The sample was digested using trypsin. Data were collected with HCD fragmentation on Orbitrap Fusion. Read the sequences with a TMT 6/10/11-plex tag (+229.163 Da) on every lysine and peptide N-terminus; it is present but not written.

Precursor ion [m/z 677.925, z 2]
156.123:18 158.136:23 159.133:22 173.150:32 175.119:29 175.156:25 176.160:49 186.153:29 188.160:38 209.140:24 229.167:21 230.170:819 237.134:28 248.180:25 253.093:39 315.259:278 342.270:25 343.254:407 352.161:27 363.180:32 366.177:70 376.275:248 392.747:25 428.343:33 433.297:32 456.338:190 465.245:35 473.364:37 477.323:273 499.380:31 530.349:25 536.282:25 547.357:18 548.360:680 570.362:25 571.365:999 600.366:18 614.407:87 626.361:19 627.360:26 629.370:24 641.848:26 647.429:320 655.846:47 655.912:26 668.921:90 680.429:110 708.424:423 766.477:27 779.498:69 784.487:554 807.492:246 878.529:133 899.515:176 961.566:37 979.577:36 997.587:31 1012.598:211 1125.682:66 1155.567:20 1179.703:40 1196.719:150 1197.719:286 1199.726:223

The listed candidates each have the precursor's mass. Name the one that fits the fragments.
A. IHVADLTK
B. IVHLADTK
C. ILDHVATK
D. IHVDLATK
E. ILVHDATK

The peptide is ILDHVATK (C).

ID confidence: 0.99
Peak identities: 209.140 -> HV-CO internal, 230.170 -> whole tag, 237.134 -> HV internal, 253.093 -> DH internal, 315.259 -> a1, 343.254 -> b1, 352.161 -> DHV internal, 366.177 -> LDH internal, 376.275 -> y1, 392.747 -> y5++, 428.343 -> a2, 456.338 -> b2, 465.245 -> LDHV internal, 477.323 -> y2, 530.349 -> y3-H2O, 548.360 -> y3, 571.365 -> b3, 647.429 -> y4, 668.921 -> prec-H2O++, 680.429 -> a4, 708.424 -> b4, 766.477 -> y5-H2O, 779.498 -> a5, 784.487 -> y5, 807.492 -> b5, 878.529 -> b6, 899.515 -> y6, 961.566 -> b7-H2O, 979.577 -> b7, 1012.598 -> y7